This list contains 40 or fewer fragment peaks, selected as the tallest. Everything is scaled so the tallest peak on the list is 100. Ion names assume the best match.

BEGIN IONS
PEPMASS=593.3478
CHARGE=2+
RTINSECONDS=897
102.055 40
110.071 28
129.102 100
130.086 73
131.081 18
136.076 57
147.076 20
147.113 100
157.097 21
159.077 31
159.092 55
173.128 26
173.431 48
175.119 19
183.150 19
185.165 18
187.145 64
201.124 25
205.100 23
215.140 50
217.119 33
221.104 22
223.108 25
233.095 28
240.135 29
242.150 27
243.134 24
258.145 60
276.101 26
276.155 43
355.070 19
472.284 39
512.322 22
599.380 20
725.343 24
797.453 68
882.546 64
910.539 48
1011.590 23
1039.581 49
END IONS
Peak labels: y1 +K = 147.113 | y2 +E = 276.155 | y8(2+) = 472.284 | b2 +IE = 243.134 | b4 +LR = 512.322 | b7 +PTS = 797.453 | b8 +I = 910.539 | b9 +E = 1039.581 | y1-H2O = 129.102 | y1-NH3 = 130.086 | y2-H2O = 258.145 | a2 = 215.140 | a8 = 882.546 | a9 = 1011.590 | imm. E = 102.055
First choice: IELRPTSIEK
ID confidence: very high, 99%
Chemical formula: C52H92N14O17
Theoretical neutral mass: 1184.6765 Da
Matched intensity: 53%
Backbone bonds with an ion: 5 of 9
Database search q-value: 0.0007
Measured neutral mass: 1184.681 Da

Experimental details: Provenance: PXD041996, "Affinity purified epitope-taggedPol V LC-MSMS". Material from Arabidopsis thaliana was analysed. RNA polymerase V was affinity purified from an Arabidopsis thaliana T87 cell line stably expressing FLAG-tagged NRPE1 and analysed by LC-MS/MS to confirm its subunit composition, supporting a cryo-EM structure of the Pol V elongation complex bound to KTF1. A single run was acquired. Digestion enzyme: trypsin. Precursors were fragmented using HCD; instrument: Q Exactive.